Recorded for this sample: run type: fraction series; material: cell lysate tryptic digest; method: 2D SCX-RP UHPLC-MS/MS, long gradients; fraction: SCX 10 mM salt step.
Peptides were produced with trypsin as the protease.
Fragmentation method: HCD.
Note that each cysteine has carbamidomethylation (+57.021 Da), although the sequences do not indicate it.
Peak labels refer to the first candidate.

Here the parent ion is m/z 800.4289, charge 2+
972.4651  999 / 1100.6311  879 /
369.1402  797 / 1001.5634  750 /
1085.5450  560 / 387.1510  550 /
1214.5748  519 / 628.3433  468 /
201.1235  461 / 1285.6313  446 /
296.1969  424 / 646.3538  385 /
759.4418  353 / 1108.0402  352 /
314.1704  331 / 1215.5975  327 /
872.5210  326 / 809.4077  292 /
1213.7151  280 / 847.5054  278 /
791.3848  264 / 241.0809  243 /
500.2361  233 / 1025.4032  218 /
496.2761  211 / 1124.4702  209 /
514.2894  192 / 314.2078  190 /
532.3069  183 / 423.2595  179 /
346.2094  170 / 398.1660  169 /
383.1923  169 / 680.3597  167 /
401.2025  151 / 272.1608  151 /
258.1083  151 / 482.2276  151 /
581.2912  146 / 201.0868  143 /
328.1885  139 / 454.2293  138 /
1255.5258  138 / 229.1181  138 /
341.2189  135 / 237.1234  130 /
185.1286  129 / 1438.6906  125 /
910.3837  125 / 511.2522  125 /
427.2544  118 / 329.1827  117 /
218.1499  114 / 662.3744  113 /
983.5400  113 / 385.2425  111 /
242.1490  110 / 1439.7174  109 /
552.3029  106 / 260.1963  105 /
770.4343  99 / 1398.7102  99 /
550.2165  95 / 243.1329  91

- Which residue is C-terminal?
  That is lysine (K).

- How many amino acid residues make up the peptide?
  A total of 14 residues.

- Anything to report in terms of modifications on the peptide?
  Yes, this peptide carries deamidation on Q6.

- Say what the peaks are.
  y2 +AK = 218.15; y3 +Q = 346.21; y5 +SV = 532.31; y6 +N = 646.35; y7 +L = 759.44; y8 +L = 872.52; y9 +Q(+0.98) = 1001.56; y10 +V = 1100.63; y11 +I = 1213.72; b3 +EEQ = 387.15; b4 +I = 500.24; y2-NH3 = 201.12; y3-NH3 = 329.18; y6-H2O = 628.34; b2-H2O = 241.08; b3-H2O = 369.14; b4-H2O = 482.23; b5-H2O = 581.29; int. VQ(+0.98) = 229.12; int. QI = 242.15; int. Q(+0.98)L = 243.13; int. EQ = 258.11; int. QIV = 341.22

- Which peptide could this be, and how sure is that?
  EEQIVQ(+0.98)LLNSVQAK
Certainty: 99%
Runners-up: none close

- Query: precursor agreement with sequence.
  Error in ppm: -5.2 (calculated m/z 800.4331).

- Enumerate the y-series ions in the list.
  y2, y3, y5, y6, y7, y8, y9, y10 and y11.

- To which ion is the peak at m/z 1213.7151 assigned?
  m/z 1213.7151 = y11; the last 11 residues (IVQLLNSVQAK), charge 1+.

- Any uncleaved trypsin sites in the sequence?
  Missed sites: 0.